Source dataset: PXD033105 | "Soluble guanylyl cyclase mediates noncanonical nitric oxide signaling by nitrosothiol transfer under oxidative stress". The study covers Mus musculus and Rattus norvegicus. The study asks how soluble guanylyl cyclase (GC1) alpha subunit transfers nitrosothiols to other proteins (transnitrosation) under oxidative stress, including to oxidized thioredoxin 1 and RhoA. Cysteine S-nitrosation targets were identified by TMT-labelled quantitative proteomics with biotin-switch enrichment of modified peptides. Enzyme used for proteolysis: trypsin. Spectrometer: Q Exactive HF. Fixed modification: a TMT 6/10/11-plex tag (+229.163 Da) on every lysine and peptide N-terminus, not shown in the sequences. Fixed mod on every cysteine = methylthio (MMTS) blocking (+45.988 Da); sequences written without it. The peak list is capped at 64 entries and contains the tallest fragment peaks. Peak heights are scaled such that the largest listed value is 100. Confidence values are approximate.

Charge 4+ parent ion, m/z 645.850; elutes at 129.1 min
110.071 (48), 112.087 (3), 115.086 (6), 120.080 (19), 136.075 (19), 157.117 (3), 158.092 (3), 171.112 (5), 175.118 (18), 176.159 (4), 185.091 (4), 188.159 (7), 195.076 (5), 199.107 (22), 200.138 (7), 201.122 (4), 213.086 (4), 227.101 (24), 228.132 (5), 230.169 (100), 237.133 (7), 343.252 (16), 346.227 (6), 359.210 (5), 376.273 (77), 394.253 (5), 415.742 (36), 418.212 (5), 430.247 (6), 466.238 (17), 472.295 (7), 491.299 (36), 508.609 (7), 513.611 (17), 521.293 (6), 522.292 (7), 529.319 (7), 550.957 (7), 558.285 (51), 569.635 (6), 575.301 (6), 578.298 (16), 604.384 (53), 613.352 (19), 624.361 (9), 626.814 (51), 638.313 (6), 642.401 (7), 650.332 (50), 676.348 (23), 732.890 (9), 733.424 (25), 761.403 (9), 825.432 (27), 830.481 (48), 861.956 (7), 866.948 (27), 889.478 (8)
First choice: GSFEPRPDHVLGQTPEIDK
Confidence: firm
Molecular formula: C109[13C]8H184N28[15N]2O35
Matched intensity: 76%
Cleavages seen: 13 of 18
Stretches of unproven order: G1-F3, P5-D8
Assignments:
mz,ion
110.071,immonium H
112.087,immonium R-NH3
120.080,immonium F
171.112,LG internal
185.091,PD-CO internal
199.107,TP internal
213.086,PD internal
227.101,EP internal
230.169,intact tag
237.133,HV internal
346.227,a2
376.273,y1
415.742,y5++
418.212,b9+++
466.238,PRPD internal
491.299,y2
521.293,b3
558.285,b8++
604.384,y3
626.814,b9++
650.332,b4
676.348,b10++
732.890,b11++
733.424,y4
761.403,b12++
825.432,b13++
830.481,y5
866.948,b14-H2O++